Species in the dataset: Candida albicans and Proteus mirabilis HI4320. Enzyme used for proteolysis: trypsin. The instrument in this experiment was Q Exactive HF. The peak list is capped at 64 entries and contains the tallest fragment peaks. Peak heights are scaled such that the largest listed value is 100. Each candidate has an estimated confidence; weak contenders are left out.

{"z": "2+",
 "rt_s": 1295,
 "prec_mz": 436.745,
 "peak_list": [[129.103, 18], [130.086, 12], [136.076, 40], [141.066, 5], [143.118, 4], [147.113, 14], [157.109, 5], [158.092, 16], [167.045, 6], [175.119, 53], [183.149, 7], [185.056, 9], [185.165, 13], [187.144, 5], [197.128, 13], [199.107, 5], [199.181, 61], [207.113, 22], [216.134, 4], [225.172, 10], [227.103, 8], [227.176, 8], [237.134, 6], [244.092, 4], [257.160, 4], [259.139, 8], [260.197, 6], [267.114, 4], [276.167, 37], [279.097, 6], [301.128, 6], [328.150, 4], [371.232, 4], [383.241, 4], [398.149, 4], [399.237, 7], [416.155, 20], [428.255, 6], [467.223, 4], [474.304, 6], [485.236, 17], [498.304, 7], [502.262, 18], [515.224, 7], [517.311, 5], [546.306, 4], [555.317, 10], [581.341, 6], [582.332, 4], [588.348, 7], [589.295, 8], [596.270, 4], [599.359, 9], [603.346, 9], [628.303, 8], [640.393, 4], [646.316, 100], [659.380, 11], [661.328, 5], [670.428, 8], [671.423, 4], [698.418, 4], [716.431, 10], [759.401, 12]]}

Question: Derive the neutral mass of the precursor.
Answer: From (m/z − 1.00728) × 2 we get 871.475 Da.

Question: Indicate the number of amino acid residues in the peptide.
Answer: It contains 8 residues.

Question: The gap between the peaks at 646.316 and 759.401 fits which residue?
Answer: The observed gap, 113.085, agrees with the residue mass of leucine or isoleucine (L/I), 113.084.

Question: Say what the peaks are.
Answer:
157.109	y1-18
158.092	y1-17
175.119	y1
199.107	internal PE-28
199.181	a2
227.103	internal PE
227.176	b2
259.139	y2-17
276.167	y2
328.150	internal PET
371.232	b4
485.236	y4-17
502.262	y4
589.295	y5
628.303	y6-18
646.316	y6
759.401	y7

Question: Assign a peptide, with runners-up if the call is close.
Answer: LIGSPETR
How sure: 0.99
Other possibilities: none
Probably mixed in: RIEVTVR [z=2] - b3 399.237, y4 474.304, b4 498.304, y5 603.346, b6 698.418, y6 716.431